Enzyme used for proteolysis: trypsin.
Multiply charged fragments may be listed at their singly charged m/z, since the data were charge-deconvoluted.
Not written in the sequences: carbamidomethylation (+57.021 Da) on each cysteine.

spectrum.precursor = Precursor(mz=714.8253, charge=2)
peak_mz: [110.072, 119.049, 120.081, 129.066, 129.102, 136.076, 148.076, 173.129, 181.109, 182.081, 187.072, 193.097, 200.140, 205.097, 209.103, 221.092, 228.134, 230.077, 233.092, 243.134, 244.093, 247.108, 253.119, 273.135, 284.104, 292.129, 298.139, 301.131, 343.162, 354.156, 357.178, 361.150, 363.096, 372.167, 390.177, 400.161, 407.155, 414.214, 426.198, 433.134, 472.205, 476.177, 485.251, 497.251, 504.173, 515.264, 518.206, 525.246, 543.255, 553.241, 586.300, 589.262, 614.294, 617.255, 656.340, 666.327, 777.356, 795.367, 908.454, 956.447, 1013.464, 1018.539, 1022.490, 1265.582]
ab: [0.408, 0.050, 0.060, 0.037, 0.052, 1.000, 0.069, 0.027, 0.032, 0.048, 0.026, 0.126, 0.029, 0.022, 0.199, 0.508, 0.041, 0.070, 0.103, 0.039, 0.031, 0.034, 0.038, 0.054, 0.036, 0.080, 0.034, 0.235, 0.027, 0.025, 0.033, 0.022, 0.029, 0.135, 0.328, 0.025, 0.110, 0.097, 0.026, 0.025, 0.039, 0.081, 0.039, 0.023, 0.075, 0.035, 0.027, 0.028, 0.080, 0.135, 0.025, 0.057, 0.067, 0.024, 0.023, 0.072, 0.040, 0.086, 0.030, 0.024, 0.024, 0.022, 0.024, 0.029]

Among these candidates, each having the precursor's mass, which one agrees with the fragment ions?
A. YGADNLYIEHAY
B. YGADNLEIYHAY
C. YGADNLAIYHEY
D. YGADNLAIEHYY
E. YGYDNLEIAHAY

B. Matched b and y ions by option: 10 for A, 12 for B, 8 for C, 8 for D and 5 for E.

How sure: 99%
Explained peaks: y(1) at 182.08, y(2) at 253.12, y(3) at 390.18, y(4) at 553.24, y(5) at 666.33, y(6) at 795.37, y(7) at 908.45, y(8) at 1022.49, y(11) at 1265.58, b(2) at 221.09, b(3) at 292.13, b(4) at 407.16, y(3)-H2O at 372.17, y(6)-H2O at 777.36, b(5)-NH3 at 504.17, b(6)-NH3 at 617.26, a(2) at 193.10, GA internal at 129.07, HA-CO internal at 181.11, AD internal at 187.07, NL-CO internal at 200.14, HA internal at 209.10, NL internal at 228.13, DN internal at 230.08, LE internal at 243.13, GAD internal at 244.09, YH-CO internal at 273.14, YH internal at 301.13, DNL internal at 343.16, NLE internal at 357.18, IYH internal at 414.21, DNLE internal at 472.21, IYHA internal at 485.25, EIYH internal at 543.26, H immonium at 110.07, Y immonium at 136.08